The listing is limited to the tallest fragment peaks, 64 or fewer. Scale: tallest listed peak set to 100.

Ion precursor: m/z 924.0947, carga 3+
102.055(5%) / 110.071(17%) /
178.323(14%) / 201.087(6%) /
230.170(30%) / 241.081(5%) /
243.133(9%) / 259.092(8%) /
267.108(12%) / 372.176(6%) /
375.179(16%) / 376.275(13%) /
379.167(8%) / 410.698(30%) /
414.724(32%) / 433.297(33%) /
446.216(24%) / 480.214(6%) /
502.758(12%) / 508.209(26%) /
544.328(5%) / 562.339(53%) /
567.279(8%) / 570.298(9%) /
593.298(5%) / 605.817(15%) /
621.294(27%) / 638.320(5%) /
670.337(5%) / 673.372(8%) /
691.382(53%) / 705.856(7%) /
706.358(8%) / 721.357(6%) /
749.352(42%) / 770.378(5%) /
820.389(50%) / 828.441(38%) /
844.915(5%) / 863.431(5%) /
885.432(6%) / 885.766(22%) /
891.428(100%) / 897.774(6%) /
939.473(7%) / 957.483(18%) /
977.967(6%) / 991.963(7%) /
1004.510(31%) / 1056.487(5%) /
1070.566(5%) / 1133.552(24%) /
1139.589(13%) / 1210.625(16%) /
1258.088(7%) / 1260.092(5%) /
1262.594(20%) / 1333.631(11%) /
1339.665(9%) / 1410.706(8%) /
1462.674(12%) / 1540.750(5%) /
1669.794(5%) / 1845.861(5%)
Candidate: [TMT6plex]-C[Methylthio]ELQAALEEAEAS[Phospho]LEHEEGK[TMT6plex], probability 50%; alternatively [TMT6plex]-C[Methylthio]EIQAALEEAEAS[Phospho]LEHEEGK[TMT6plex], probability 50%
These differ only by I and L, which have the same mass.
Observed mass: 2769.262 Da
Assignments (first sequence): 102.055 = imm E | 110.071 = imm H | 201.087 = internal EA | 230.170 = intact tag | 241.081 = internal EE-H2O | 243.133 = internal EL | 259.092 = internal EE | 267.108 = internal EH | 372.176 = internal LEE | 376.275 = y1 | 379.167 = b1 | 414.724 = y5²⁺ | 433.297 = y2 | 480.214 = a2 | 508.209 = b2 | 544.328 = y3-H2O | 562.339 = y3 | 570.298 = y8-H3PO4²⁺ | 593.298 = a3 | 605.817 = y9-H3PO4²⁺ | 621.294 = b3 | 670.337 = y10-H3PO4²⁺ | 673.372 = y4-H2O | 691.382 = y4 | 705.856 = y11-H3PO4²⁺ | 706.358 = y11-H3PO4²⁺+i | 721.357 = a4 | 749.352 = b4 | 770.378 = y12-H3PO4²⁺ | 820.389 = b5 | 828.441 = y5 | 863.431 = a6 | 891.428 = b6 | 939.473 = y6-H2O | 957.483 = y6 | 1004.510 = b7 | 1070.566 = y7 | 1133.552 = b8 | 1139.589 = y8-H3PO4 | 1210.625 = y9-H3PO4 | 1262.594 = b9 | 1333.631 = b10 | 1339.665 = y10-H3PO4 | 1410.706 = y11-H3PO4 | 1462.674 = b11

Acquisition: The sample under study is from Mus musculus. Conditions of this sample: strain: C57BL/6J; material: quadriceps muscle; extract: TiO2 phosphopeptide enrichment (acetyl-lysine flow-through); sex: female; mixed groups: young, aged, aged + Corylin, pooled reference. Cleavage enzyme: trypsin. Acquired on Orbitrap Fusion Lumos.